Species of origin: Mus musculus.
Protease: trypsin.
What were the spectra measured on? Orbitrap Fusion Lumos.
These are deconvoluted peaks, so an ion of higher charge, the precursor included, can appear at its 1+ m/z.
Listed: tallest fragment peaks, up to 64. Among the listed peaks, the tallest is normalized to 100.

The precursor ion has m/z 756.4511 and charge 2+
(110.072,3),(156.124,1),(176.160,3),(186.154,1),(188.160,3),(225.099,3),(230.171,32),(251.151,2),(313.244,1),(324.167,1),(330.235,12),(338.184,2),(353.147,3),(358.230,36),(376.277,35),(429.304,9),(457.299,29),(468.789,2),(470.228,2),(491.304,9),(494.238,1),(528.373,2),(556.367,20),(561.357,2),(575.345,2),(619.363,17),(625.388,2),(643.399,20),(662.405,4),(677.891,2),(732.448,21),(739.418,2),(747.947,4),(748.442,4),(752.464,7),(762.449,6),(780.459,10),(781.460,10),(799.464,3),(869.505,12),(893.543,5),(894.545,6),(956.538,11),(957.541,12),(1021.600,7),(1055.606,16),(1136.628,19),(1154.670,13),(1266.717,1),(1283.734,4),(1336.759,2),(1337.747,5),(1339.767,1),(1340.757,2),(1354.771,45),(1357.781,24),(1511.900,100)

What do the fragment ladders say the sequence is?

Precursor at m/z 756.4511 and 2+, hence neutral mass 1510.888 Da.

y fragments, read from the C-terminus, starting with one water and one proton (19.018):
y1 376.277: +357.259 = K(+229.16)
y2 491.304: +115.027 = D
y3 619.363: +128.059 = Q
y4 732.448: +113.085 = L/I
y5 869.505: +137.057 = H
y6 956.538: +87.033 = S
y7 1055.606: +99.068 = V
y8 1154.670: +99.064 = V
Taking the last y ion from MH+ leaves 357.22 = Q with the terminal +229.16

b series | from N-terminus | start H+ (1.007):
b1 358.230: +357.223 = Q with the terminal +229.16
b2 457.299: +99.069 = V
b3 556.367: +99.068 = V
b4 643.399: +87.032 = S
b5 780.459: +137.060 = H
b6 893.543: +113.084 = L/I
b7 1021.600: +128.057 = Q
b8 1136.628: +115.028 = D
Interval from the last b ion to the full peptide (MH+ less H2O): 357.26 = K(+229.16)

The matched sequence, (+229.16)-QVVSHLQDK(+229.16), has a theoretical mass of 1510.887 Da. Telling L from I takes more than these masses.

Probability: 99%
Annotated peaks: 110.072 (Imm-H), 225.099 (internal SH), 230.171 (whole tag), 251.151 (internal HL), 324.167 (internal VSH), 330.235 (a1), 338.184 (internal SHL), 358.230 (b1), 376.277 (y1), 429.304 (a2), 457.299 (b2), 491.304 (y2), 494.238 (internal HLQD), 528.373 (a3), 556.367 (b3), 619.363 (y3), 625.388 (b4-18), 643.399 (b4), 732.448 (y4), 747.947 (prec-17^2+), 748.442 (prec-17^2+ isotope), 752.464 (a5), 762.449 (b5-18), 780.459 (b5), 781.460 (b5 isotope), 869.505 (y5), 893.543 (b6), 956.538 (y6), 957.541 (y6 isotope), 1021.600 (b7), 1055.606 (y7), 1136.628 (b8), 1154.670 (y8), 1511.900 (prec)